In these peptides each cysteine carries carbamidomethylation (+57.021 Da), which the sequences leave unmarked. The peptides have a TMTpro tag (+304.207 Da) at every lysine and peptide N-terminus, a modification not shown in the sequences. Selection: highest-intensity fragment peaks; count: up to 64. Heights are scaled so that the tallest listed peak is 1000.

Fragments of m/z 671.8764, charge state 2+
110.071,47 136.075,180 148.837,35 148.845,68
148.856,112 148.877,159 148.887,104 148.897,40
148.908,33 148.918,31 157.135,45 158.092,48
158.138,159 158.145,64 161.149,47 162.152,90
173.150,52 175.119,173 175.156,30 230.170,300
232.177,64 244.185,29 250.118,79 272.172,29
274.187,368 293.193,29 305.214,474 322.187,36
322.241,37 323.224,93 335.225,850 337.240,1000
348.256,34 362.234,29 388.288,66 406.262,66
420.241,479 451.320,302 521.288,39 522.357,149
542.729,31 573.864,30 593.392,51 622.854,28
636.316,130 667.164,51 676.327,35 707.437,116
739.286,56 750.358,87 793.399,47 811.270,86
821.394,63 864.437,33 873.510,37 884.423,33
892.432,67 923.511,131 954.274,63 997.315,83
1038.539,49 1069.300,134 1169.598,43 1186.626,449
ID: N(deam)TDNAAK (high)
PTMs: deamidation on N1
Calculated mass: 1341.7385 Da
Mass error: -0.2 ppm
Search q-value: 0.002
Organism: Mus musculus
Order taken from the database: none
Labelled peaks:
305.214: whole tag
420.241: b(1)
451.320: y(1)
521.288: b(2)
522.357: y(2)
593.392: y(3)
636.316: b(3)
707.437: y(4)
750.358: b(4)
793.399: a(5)
821.394: b(5)
864.437: a(6)
892.432: b(6)
923.511: y(6)

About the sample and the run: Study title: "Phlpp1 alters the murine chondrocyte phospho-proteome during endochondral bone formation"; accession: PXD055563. In terms of species, the sample is from Mus musculus. Enzyme used for proteolysis: trypsin. Data were collected on Orbitrap Fusion Lumos.